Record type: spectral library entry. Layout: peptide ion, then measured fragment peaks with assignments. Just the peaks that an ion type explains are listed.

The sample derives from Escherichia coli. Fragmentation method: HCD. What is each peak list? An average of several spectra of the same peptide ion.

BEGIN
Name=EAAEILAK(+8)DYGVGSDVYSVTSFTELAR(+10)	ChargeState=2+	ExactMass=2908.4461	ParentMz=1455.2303
peak|m/z (Th)|Relative|assignment
1|1797.882|106|y(17)
2|1641.796|176|y(15)
3|1382.715|196|y(12)
4|1283.647|132|y(11)
5|1120.585|163|y(10)
6|949.506|119|b(9)
7|934.484|206|y(8)
8|931.495|77|b(9)-18
9|833.437|132|y(7)
10|746.405|80|y(6)
11|627.333|118|b(6)
12|599.337|165|y(5)
13|514.249|395|b(5)
14|496.239|226|b(5)-18
15|486.255|195|a(5)
16|436.263|100|internal-LAK(+8)D
17|401.165|846|b(4)
18|385.207|276|internal-AAEI
19|383.155|427|b(4)-18
20|373.171|122|a(4)
21|369.247|186|y(3)
22|336.118|76|internal-DYG
23|272.123|582|b(3)
24|256.164|174|y(2)
25|254.113|272|b(3)-18
26|227.175|127|internal-IL
27|208.153|133|internal-AK(+8)
28|201.123|86|internal-VT
29|201.087|1000|b(2)
30|199.180|92|internal-IL-28
31|185.127|442|y(1)
32|183.076|88|b(2)-18
33|173.092|171|a(2)
34|143.081|149|internal-AA
35|136.075|198|imm Y
36|120.081|185|imm F
37|102.055|285|a(1)
END
Confidence: 99%

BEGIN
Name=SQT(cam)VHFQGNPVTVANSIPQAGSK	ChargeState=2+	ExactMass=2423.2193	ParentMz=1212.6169
peak|m/z (Th)|Relative|assignment
1|1252.600|34|b(11)
2|1056.482|215|b(9)
3|1039.453|33|b(9)-17
4|942.439|46|b(8)
5|885.418|99|b(7)
6|757.360|142|b(6)
7|739.352|32|b(6)-18
8|729.365|77|a(6)
9|700.397|34|y(7)
10|668.325|42|b(12)-18^2
11|610.292|266|b(5)
12|587.313|1000|y(6)
13|569.303|106|y(6)-18
14|490.260|54|y(5)
15|473.233|69|b(4)
16|472.250|33|y(5)-18
17|441.206|51|internal-PQAGS
18|362.202|357|y(4)
19|354.175|80|internal-PQAG
20|297.155|166|internal-PQA
21|291.165|120|y(3)
22|273.118|38|internal-ANS
23|234.144|48|y(2)
24|226.118|305|internal-PQ
25|216.097|99|b(2)
26|198.123|78|internal-PQ-28
27|197.128|44|internal-PV
28|171.112|36|internal-VA
29|169.133|55|internal-PV-28
30|147.112|63|y(1)
31|130.086|34|y(1)-17
32|129.102|147|y(1)-18
33|120.080|45|imm F
34|110.071|89|imm H
35|101.071|42|imm Q
END
Confidence: 99%

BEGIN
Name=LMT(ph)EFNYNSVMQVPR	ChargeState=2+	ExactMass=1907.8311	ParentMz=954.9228
peak|m/z (Th)|Relative|assignment
1|1484.707|190|y(12) iso1
2|1483.688|174|y(12)
3|1354.656|496|y(11)
4|1207.585|780|y(10)
5|1093.545|605|y(9)
6|930.481|648|y(8)
7|816.439|409|y(7)
8|729.410|168|y(6)
9|630.338|505|y(5)
10|499.297|225|y(4)
11|371.240|333|y(3)
12|272.171|1000|y(2)
13|255.145|178|y(2)-17
14|175.119|297|y(1)
15|136.076|140|imm Y
END
Confidence: 99%